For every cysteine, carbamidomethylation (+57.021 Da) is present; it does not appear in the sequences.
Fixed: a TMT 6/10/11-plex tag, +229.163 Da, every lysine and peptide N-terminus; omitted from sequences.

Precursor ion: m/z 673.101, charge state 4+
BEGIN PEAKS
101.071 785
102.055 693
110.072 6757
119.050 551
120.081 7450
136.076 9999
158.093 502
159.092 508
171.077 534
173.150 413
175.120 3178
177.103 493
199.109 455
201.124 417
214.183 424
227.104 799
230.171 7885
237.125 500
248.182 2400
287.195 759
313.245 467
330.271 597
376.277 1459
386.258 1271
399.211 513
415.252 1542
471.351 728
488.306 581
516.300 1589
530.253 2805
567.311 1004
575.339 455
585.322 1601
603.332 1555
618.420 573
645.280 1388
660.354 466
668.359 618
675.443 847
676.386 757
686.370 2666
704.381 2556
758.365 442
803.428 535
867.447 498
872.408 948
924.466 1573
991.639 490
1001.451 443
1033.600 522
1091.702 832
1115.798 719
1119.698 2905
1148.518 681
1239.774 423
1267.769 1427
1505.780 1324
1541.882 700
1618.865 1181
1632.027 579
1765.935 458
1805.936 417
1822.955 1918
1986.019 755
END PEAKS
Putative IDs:
1. GQTSTYGFLKFENLDMSHR - 99%
PTMs: only the fixed ones; Chemical formula: C114[13C]8H187N29[15N]2O35S; Cleavages seen: 17 of 18; Measured neutral mass: 2688.375 Da
Annotated peaks: 136.076: immonium Y; 230.171: whole tag; 120.081: immonium F; 110.072: immonium H; 175.120: y1; 530.253: y4; 686.370: b5-H2O; 704.381: b5; 1822.955: y13; 585.322: b4-H2O; 516.300: b3; 924.466: b7; 603.332: b4; 415.252: b2; 645.280: y5; 1505.780: y10; 1618.865: y11; 872.408: y7; 675.443: int. GFLK; 101.071: immonium Q; 287.195: b1; 676.386: a5; 1986.019: y14; 471.351: int. LK; 1541.882: b10; 102.055: immonium E; 1148.518: y9; 488.306: a3; 618.420: int. FLK; 399.211: y3; 158.093: y1-NH3; 867.447: b6; 1765.935: y12; 575.339: a4; 1001.451: y8; 758.365: y6; 1805.936: y13-NH3

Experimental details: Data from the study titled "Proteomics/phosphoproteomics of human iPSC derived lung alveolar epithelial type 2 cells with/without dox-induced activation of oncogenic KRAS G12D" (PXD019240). Species sampled: Homo sapiens. Proteolysis was carried out with trypsin. Measured on Q Exactive HF-X. Processing: isotope clusters collapsed and converted to charge 1; other peaks left as measured.